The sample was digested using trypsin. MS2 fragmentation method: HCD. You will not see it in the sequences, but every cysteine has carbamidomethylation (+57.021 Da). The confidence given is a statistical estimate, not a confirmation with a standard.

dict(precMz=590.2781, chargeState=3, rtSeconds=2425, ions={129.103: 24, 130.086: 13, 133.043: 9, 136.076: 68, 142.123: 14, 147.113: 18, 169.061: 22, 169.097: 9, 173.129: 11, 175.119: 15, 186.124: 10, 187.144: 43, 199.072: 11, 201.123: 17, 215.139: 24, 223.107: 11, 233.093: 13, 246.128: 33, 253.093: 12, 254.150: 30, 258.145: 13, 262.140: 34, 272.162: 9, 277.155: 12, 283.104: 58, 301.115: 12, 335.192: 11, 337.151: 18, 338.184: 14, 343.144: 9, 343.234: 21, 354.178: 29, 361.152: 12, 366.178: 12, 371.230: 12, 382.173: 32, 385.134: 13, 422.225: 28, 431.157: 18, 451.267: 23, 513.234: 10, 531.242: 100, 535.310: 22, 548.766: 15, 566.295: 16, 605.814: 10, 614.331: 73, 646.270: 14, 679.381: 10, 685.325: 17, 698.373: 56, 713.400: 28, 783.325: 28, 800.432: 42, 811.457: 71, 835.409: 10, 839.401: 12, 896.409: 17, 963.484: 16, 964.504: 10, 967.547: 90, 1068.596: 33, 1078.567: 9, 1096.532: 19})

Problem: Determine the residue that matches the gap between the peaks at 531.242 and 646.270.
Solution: Measured gap 115.028 versus residue mass 115.027: a match to aspartate (D).

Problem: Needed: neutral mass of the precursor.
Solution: Neutral mass: 1767.812 Da; formula: (m/z − 1.00728) × 3.

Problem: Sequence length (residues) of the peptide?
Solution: Its length is 16 residues.

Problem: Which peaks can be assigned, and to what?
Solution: y1-H2O (129.103), y1-NH3 (130.086), imm C(cam) (133.043), y1 (147.113), b2-H2O (169.061), y2 (262.140), b3-H2O (283.104), b3 (301.115), int CIS-H2O (343.144), int CIS (361.152), int LHD (366.178), b4-H2O (382.173), int DPGD (385.134), y5-H2O (513.234), y5 (531.242), y10^2 (548.766), y6 (646.270), y12^2 (685.325), y7 (783.325), y8 (896.409), y10 (1096.532)

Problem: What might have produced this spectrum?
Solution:
1. EGNVCISILHDPGDDK: 0.99
Likely also present: ESYSVYIYR [z=2] - y1 (175.119), y2 (338.184), y3 (451.267), y4 (614.331), y5 (713.400), y6 (800.432)